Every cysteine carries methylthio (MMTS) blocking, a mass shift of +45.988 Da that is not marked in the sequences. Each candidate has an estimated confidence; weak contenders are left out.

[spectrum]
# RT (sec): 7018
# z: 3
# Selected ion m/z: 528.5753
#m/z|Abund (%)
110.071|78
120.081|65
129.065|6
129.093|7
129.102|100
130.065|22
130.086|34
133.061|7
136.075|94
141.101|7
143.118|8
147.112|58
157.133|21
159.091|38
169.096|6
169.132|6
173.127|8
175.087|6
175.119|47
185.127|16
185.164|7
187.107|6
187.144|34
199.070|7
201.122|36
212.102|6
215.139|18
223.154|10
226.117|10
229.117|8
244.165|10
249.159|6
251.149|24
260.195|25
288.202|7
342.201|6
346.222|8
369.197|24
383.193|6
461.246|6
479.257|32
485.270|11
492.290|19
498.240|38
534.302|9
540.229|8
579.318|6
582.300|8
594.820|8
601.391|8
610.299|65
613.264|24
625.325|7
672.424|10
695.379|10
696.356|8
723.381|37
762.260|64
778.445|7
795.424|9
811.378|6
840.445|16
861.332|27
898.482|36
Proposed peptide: HLIDMLVCDEGHR
Conf.: 99%
Chemical formula: C65H106N20O20S3
Precursor mass error: -0.9 ppm
Share of listed intensity explained: 36%
From protein: DNA repair and recombination protein RDH54 (RDH54, P38086)
Labelled peaks:
H immonium 110.071
y1 175.119
a2 223.154
b2 251.149
int LID 342.201
b3-H2O 346.222
y3 369.197
b4-H2O 461.246
b4 479.257
y4 498.240
a5 582.300
b5 610.299
y5 613.264
b6 723.381
y6 762.260
y7 861.332

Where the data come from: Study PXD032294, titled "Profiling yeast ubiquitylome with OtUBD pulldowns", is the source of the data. Derived from Saccharomyces cerevisiae. Sample conditions: material: whole cell lysate, affinity pulldown eluate; medium: YPD; time: mid-exponential phase. Peptides were generated by digestion with trypsin. The instrument used was Q Exactive.